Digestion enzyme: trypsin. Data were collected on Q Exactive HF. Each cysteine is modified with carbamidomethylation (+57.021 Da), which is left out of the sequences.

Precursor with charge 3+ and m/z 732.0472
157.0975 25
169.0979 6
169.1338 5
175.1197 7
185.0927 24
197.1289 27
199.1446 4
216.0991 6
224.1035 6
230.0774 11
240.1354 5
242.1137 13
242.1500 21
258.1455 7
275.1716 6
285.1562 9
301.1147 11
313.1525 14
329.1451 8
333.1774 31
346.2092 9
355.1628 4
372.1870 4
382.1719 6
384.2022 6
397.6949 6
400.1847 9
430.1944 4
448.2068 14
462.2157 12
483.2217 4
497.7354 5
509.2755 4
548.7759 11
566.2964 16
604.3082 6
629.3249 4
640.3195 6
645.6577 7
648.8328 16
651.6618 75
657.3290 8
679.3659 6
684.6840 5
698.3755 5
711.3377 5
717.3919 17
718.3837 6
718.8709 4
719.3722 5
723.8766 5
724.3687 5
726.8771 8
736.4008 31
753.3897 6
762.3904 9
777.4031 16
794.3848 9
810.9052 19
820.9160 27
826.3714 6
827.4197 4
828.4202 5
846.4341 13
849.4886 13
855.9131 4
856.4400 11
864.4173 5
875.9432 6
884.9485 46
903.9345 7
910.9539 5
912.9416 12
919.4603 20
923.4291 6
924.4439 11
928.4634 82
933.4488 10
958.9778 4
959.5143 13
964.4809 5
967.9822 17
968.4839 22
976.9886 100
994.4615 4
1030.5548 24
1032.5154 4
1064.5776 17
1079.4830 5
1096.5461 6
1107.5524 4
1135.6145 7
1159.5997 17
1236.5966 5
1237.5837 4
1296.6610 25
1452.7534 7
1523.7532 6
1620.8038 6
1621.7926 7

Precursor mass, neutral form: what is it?
M = (m/z − 1.00728) × 3 = 2193.120 Da.

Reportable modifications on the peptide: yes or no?
No, nothing to report.

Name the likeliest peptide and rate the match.
1. AAVPSGASTGVHEALELRDGEK, probability 99%

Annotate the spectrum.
{"157.0975": "int. GV", "169.1338": "int. VP-CO", "185.0927": "int. PS", "197.1289": "int. VP", "216.0991": "int. SGA", "224.1035": "int. PSG-H2O", "242.1137": "int. PSG", "242.1500": "b3", "258.1455": "y2-H2O", "313.1525": "int. PSGA", "333.1774": "y3", "400.1847": "int. PSGAS", "430.1944": "y4-H2O", "448.2068": "y4", "604.3082": "y5", "640.3195": "y11-NH3++", "648.8328": "y11++", "651.6618": "y19+++", "684.6840": "y20+++", "698.3755": "y12++", "717.3919": "y6", "724.3687": "b9-H2O", "726.8771": "y13++", "777.4031": "y14++", "820.9160": "y15++", "828.4202": "y7-H2O", "846.4341": "y7", "856.4400": "y16++", "875.9432": "y17-H2O++", "884.9485": "y17++", "919.4603": "y18-H2O++", "928.4634": "y18++", "959.5143": "y8", "967.9822": "y19-H2O++", "968.4839": "y19-NH3++", "976.9886": "y19++", "1030.5548": "y9", "1159.5997": "y10", "1296.6610": "y11", "1452.7534": "y13"}